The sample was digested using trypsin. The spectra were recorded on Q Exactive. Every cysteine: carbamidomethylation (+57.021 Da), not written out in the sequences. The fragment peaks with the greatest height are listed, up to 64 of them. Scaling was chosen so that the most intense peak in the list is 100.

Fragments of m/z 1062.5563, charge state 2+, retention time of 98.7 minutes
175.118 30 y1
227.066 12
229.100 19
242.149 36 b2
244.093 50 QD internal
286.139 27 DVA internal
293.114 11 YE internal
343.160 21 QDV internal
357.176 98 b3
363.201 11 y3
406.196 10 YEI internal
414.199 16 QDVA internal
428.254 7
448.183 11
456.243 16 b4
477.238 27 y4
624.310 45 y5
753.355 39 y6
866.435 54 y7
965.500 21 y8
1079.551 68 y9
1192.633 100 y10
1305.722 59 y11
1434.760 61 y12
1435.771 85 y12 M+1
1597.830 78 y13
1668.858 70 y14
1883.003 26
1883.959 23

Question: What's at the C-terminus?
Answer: R = arginine.

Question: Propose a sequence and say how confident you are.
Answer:
- IQDVAYEILNVLEFNSTR | 99%

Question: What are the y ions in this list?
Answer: y1, y3, y4, y5, y6, y7, y8, y9, y10, y11, y12, y13 and y14.